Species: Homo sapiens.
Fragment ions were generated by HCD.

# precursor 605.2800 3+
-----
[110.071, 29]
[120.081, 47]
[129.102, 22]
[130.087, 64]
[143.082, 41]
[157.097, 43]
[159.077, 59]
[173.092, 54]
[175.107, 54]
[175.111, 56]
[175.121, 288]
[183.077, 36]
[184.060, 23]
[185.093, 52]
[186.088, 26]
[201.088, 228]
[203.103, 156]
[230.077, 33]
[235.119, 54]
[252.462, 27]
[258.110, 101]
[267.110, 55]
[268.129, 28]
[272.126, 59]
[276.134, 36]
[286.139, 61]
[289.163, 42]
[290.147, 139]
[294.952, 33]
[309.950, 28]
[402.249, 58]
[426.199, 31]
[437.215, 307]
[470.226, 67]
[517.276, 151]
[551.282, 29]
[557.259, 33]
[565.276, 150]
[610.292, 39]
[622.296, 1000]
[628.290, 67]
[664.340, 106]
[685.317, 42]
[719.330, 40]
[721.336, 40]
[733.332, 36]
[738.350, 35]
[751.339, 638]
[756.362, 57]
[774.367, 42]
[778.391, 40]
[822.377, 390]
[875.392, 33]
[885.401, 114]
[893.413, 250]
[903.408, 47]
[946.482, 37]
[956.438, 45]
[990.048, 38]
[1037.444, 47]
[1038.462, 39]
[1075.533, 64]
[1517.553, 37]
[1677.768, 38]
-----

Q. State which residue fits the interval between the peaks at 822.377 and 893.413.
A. The residue matching the gap of 71.036 is alanine (A), residue mass 71.037.

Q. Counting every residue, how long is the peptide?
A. Residues: 18.

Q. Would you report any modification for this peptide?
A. None to report.

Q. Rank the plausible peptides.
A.
1) TTTTTSAGAEAAEGQFDR (confidence 0.99)

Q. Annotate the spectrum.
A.
y5 622.296
y6 751.339
y7 822.377
y3 437.215
y1 175.121
y8 893.413
int(AE) 201.088
b2 203.103
y4 565.276
y2 290.147
int(GAE) 258.110
b3-H2O 286.139
int(SA) 159.077
int(AEA) 272.126
a2 175.107
int(AE-CO) 173.092
b2-H2O 185.093
Imm-F 120.081
b10-H2O 903.408
b9-H2O 774.367
int(AA) 143.082
b8 721.336
int(AE-H2O) 183.077
int(QF) 276.134
y6-H2O 733.332
int(GQ) 186.088

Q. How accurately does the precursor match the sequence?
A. The m/z should be 605.2781 in theory, so the error is +3.1 ppm.

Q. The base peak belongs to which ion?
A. m/z 622.296 is identified as y5, representing the last 5 residues (GQFDR), charge 1+.

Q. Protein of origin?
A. Carboxypeptidase D (CPD, O75976), residues 40 to 57.

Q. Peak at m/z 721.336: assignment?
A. What appears at m/z 721.336 is b8, namely the first 8 residues (TTTTTSAG), charge 1+.